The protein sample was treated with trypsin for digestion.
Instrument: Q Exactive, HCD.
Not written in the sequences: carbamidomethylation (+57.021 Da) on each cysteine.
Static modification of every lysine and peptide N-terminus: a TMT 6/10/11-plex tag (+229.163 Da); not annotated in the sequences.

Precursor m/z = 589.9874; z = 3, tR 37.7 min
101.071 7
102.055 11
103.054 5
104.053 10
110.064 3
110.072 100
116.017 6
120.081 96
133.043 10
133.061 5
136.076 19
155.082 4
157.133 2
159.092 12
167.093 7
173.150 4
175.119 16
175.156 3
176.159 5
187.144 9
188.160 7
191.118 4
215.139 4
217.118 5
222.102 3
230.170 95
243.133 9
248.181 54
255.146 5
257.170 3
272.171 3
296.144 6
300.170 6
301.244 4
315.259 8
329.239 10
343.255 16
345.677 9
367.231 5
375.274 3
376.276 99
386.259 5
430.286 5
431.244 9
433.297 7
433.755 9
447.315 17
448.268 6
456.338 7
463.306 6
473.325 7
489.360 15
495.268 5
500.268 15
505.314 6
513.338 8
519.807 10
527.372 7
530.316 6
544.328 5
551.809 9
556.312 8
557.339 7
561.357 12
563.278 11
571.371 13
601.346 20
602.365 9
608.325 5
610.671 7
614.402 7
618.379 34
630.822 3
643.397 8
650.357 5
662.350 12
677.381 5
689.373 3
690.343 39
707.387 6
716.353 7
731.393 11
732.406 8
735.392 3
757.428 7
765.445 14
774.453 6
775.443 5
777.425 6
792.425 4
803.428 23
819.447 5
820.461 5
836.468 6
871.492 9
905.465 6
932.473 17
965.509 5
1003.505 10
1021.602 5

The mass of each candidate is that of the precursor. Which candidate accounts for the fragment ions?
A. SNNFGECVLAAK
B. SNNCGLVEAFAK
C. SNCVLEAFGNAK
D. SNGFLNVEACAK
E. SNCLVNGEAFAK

C fits best. Matching the b and y ions to the spectrum gives 3 for A, 3 for B, 10 for C, 3 for D and 5 for E.

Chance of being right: 0.99
Ion assignments: 376.276 is y1 +K, 447.315 is y2 +A, 561.357 is y3 +N, 618.379 is y4 +G, 765.445 is y5 +F, 431.244 is b2 +SN, 690.343 is b4 +CV, 803.428 is b5 +L, 932.473 is b6 +E, 1003.505 is b7 +A, 430.286 is y2-NH3, 544.328 is y3-NH3, 601.346 is y4-NH3, 819.447 is y6-NH3, 563.278 is a3, 662.350 is a4, 102.055 is imm. E, 120.081 is imm. F, 133.043 is imm. C(cam), 230.170 is tag ion